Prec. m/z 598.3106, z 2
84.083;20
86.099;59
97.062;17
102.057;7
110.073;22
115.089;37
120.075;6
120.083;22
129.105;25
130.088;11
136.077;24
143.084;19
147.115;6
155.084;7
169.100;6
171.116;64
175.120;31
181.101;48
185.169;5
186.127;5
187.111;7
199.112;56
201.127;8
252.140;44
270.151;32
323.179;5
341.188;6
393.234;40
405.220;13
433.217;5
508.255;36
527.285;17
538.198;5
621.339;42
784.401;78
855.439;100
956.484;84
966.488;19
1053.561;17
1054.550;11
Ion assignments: 86.099 immonium L/I, 115.089 a2+, 120.083 immonium F, 136.077 immonium Y, 143.084 b2+, 169.100 internal-AP, 175.120 y1+, 341.188 b4+, 508.255 y4+, 621.339 y5+, 784.401 y6+, 855.439 y7+, 956.484 y8+
Best hit: AAPTAYIDFAR
Conf.: 0.99
Could also be: nothing close
Bonds covered: 7 of 10; Peptide ends: one end was not made by the enzyme; Order taken from the database: D8-A10

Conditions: The digestion used trypsin. The data come from Q Exactive HF.